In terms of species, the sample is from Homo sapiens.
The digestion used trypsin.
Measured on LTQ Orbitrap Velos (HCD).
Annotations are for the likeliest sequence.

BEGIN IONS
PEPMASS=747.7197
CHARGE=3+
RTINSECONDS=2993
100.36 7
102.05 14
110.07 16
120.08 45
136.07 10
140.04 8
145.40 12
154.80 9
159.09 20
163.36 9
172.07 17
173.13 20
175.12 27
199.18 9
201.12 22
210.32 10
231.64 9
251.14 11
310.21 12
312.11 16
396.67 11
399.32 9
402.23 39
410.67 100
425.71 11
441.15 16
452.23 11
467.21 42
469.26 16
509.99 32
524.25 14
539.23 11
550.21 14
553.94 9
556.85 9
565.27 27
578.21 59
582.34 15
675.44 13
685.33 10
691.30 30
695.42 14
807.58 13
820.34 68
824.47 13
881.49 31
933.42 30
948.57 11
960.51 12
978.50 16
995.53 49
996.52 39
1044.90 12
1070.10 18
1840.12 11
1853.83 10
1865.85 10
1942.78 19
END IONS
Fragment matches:
175.12: y1
469.26: y3
582.34: y4
695.42: y5
824.47: y6
881.49: y7
995.53: y8
312.11: b2
441.15: b3
578.21: b4
691.30: b5
820.34: b6
410.67: b6++
933.42: b7
467.21: b7++
452.23: y3-NH3
978.50: y8-NH3
565.27: b9-H2O++
172.07: NG internal
173.13: TV-CO internal
201.12: TV internal
102.05: Imm-E
110.07: Imm-H
120.08: Imm-F
Possible peptides:
1) C[+71.0371]HEHIEILTVNGELLFFR, probability 0.75
Measured neutral mass: 2240.137 Da